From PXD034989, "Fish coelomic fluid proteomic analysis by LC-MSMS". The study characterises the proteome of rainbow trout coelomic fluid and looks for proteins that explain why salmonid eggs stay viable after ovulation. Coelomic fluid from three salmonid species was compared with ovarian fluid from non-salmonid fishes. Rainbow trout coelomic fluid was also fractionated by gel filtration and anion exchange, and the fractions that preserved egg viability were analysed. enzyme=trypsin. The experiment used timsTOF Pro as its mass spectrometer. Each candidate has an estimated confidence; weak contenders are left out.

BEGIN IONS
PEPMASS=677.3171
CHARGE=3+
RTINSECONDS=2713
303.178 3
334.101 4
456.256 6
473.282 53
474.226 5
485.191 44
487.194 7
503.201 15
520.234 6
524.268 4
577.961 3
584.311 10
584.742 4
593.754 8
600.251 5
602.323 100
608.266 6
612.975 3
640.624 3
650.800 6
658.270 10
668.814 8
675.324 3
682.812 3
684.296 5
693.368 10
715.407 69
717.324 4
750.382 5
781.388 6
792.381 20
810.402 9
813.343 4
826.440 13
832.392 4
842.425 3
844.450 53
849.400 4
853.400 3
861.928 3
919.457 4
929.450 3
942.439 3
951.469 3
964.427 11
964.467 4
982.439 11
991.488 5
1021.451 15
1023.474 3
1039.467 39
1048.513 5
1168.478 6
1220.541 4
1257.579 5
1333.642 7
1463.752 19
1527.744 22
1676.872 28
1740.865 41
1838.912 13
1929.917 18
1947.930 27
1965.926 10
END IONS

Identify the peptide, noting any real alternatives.
  EC(cam)GRPPLGDGM(ox)ELEGLQR - 0.99

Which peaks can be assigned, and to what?
602.323 (y5), 715.407 (y6), 844.450 (y7), 473.282 (y4), 485.191 (b4-H2O), 1740.865 (y16), 1039.467 (b10), 1676.872 (y16-CH4SO), 1527.744 (y14), 792.381 (b7-H2O), 1463.752 (y14-CH4SO), 503.201 (b4), 1021.451 (b10-H2O), 826.440 (y7-H2O), 982.439 (b9), 964.427 (b9-H2O), 584.311 (y5-H2O), 658.270 (b12(2+)), 810.402 (b7), 593.754 (b11(2+)), 1333.642 (y12), 1168.478 (b11-H2O), 456.256 (y4-NH3), 520.234 (b10(2+)), 1048.513 (y9), 991.488 (y8), 600.251 (b5), 584.742 (b11-H2O(2+)), 1220.541 (y11), 849.400 (b8-H2O), 303.178 (y2), 861.928 (y16-H2O(2+)), 842.425 (y15(2+)), 942.439 (y17-NH3(2+))

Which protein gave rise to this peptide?
Beta-2-glycoprotein 1 (GSONMT00027813001, A0A060YZ76, Oncorhynchus mykiss), residues 25 to 42; the same sequence is also encoded elsewhere (other genes: 1).

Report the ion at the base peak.
m/z 602.323 is assigned as y5, that is, the last 5 residues (EGLQR), charge 1+.

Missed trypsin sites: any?
Missed sites: 0.

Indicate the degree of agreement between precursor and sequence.
Error -3.1 ppm vs. calculated m/z 677.3192.